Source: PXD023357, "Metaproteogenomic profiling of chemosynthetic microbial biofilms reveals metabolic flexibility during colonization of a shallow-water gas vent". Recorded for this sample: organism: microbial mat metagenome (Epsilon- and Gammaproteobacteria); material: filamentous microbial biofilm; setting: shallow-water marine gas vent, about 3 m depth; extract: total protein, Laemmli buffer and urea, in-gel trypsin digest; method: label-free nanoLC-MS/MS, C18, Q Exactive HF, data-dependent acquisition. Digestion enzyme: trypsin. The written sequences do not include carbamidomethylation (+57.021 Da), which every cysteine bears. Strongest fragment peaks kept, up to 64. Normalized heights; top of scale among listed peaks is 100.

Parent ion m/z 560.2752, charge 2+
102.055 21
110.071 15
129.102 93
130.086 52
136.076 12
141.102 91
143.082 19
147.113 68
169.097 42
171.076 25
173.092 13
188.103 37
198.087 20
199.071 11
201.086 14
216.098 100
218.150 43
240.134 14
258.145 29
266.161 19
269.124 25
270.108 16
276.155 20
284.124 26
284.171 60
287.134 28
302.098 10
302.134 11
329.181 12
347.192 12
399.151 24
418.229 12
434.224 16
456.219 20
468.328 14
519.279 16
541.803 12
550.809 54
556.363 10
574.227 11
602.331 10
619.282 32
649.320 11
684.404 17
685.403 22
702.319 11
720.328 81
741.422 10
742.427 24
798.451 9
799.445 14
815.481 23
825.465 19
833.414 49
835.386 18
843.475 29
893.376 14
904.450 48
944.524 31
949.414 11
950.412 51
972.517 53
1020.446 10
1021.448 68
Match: NTAITYGDHK, 99%
PTMs: none
Elemental formula: C48H74N14O17
Theoretical neutral mass: 1118.5356 Da
Explained intensity: 44%
Bond coverage: 7 of 9
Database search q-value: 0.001
Measured neutral mass: 1118.536 Da
Labelled peaks:
  216.10 b2
  129.10 y1-H2O
  720.33 y6
  147.11 y1
  284.17 y2
  130.09 y1-NH3
  833.41 y7
  904.45 y8
  188.10 a2
  619.28 y5
  287.13 b3
  269.12 b3-H2O
  456.22 y4
  198.09 b2-H2O
  266.16 y2-H2O
  270.11 b3-NH3
  110.07 immonium H
  136.08 immonium Y
  702.32 y6-H2O
  199.07 b2-NH3